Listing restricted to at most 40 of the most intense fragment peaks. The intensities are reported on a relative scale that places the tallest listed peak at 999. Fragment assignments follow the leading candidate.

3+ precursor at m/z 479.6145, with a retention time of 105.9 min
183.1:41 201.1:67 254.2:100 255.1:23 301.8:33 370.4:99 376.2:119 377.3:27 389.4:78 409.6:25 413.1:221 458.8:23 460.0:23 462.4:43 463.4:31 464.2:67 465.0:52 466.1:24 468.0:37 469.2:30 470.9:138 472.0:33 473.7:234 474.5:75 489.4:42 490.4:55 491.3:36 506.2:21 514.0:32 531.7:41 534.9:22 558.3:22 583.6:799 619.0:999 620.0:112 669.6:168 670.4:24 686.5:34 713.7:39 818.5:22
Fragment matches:
376.2: y1 +K(+229.16)
489.4: y2 +L
370.4: y4(2+) +LH
534.9: y7(2+) +DVD
583.6: y8(2+) +P
619.0: y9(2+) +A
413.1: y9(3+)
669.6: y10(2+) +T
201.1: b2 +VT
183.1: b2-18
254.2: b3-18
473.7: p-18(3+)
377.3: y1+i
Call: VTAPDVDLHLK(+229.16)
Conf.: 99%
PTMs: a TMT 6/10/11-plex tag on K11; Backbone bonds with an ion: 7 of 10; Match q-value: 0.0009; Organism: Homo sapiens; Residues whose order the peaks leave open: D5-D7, L8-H9

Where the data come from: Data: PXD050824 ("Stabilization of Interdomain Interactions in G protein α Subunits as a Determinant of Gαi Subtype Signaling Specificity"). Organism of origin: Homo sapiens. The proteins had been digested by trypsin. Data were collected with CID fragmentation on Orbitrap Fusion. Fragments were measured at unit resolution, so match them within 0.5 m/z.